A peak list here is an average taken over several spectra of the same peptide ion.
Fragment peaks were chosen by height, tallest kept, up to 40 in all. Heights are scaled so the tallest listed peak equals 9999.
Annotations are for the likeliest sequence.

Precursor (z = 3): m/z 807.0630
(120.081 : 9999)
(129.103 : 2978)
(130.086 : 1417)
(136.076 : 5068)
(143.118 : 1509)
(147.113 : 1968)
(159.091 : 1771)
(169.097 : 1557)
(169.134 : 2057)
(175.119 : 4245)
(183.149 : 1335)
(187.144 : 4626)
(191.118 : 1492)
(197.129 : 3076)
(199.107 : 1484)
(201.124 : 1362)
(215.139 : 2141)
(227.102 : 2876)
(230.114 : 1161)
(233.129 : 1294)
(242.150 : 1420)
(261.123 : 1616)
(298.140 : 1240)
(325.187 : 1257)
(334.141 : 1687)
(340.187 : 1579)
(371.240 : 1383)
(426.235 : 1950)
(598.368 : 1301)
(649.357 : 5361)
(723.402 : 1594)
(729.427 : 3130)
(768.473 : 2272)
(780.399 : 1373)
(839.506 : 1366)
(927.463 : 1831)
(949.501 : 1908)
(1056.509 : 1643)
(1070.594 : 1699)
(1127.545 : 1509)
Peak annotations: 175.119 = y1 +R; 729.427 = y7; 1070.594 = y10 +NNL; 334.141 = b3 +AFD; 191.118 = a2; 242.150 = internal GIA; 325.187 = internal NPL; 120.081 = F immonium
Proposed peptide: AFDMC[+57.0215]ANPLN[+0.9840]TLNNLAELGIAR, 30%; else AFDMC[+57.0215]AN[+0.9840]PLNTLNNLAELGIAR, 25%
Too few site-determining ions to place the modification firmly.

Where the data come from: The sample was sourced from Escherichia coli. The fragments were produced by HCD.